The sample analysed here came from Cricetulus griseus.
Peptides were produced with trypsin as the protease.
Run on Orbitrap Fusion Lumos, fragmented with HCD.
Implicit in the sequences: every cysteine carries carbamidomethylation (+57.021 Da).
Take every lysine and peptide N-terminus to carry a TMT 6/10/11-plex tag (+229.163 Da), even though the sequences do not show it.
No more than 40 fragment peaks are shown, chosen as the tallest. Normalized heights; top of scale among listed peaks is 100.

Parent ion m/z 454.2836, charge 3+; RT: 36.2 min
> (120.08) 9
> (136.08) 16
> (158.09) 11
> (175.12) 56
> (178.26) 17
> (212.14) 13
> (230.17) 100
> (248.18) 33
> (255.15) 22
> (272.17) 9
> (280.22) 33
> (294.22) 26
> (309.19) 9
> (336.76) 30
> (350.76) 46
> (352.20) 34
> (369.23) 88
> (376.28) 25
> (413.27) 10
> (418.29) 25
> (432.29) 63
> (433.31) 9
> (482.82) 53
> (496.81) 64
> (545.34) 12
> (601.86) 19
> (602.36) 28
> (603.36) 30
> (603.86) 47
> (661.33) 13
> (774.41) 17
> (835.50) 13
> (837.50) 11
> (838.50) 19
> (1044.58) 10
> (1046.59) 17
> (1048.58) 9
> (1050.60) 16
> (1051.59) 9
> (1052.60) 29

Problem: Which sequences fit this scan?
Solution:
* KIYEPPR - near certain

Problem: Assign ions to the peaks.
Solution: 175.12 = y1 | 272.17 = y2 | 369.23 = y3 | 661.33 = y5 | 774.41 = y6 | 294.22 = b1^2 | 350.76 = b2^2 | 432.29 = b3^2 | 496.81 = b4^2 | 545.34 = b5^2 | 158.09 = y1-17 | 255.15 = y2-17 | 352.20 = y3-17 | 136.08 = Imm-Y | 230.17 = tag ion

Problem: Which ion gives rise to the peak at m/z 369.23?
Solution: The m/z 369.23 peak is y3, meaning the last 3 residues (PPR), charge 1+.